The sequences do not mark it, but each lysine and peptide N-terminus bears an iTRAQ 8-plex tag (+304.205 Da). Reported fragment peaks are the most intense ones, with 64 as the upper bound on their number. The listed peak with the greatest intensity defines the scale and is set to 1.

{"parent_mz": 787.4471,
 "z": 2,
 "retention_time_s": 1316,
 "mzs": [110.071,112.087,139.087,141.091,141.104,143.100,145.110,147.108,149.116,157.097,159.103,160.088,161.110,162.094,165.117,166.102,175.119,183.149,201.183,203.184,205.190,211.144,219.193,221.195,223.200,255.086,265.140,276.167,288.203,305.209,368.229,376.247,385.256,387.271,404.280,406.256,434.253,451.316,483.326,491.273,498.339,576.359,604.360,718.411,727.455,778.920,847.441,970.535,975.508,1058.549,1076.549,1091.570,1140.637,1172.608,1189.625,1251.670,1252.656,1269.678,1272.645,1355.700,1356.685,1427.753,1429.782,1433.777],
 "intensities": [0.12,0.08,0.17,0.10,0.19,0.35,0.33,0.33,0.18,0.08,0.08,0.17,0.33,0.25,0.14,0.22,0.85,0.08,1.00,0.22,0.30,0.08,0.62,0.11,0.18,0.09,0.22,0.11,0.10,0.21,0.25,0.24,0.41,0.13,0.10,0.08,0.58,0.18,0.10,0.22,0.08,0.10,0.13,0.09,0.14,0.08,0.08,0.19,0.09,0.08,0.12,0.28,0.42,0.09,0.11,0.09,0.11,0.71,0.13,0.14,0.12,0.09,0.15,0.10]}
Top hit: EGINEQTIPLR
P(correct): 0.99
Alternative assignments: -
Mods: only the fixed ones | Calculated monoisotopic mass: 1572.8778 Da | Intensity explained: 38% | Backbone bonds with an ion: 10 of 10 | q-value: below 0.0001 | From protein: Proteasome subunit beta (A0A3Q1FRC7) | Protein's organism: Acanthochromis polyacanthus | Neutral mass: 1572.880 Da
Peaks accounted for: {"175.12": "y1", "288.20": "y2", "385.26": "y3", "498.34": "y4", "727.46": "y6", "970.54": "y8", "1140.64": "y10", "434.25": "b1", "491.27": "b2", "604.36": "b3", "718.41": "b4", "847.44": "b5", "975.51": "b6", "1076.55": "b7", "1189.63": "b8", "368.23": "y3-NH3", "1058.55": "b7-H2O", "1172.61": "b8-NH3", "1269.68": "b9-NH3", "406.26": "a1", "576.36": "a3", "778.92": "precursor-NH3++", "112.09": "Imm-R-NH3"}

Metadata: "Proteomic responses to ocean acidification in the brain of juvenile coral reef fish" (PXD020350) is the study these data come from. Sampled organism(s): Acanthochromis polyacanthus. Recorded for this sample: material: whole brain; time: juvenile, 5 weeks old; extract: protein, tryptic peptides, SCX fractionated; mixed channels: control and elevated CO2 (short-term, long-term, inter-generational) for sensitive and tolerant parental phenotypes. The protease here was trypsin. MS used: Q Exactive HF.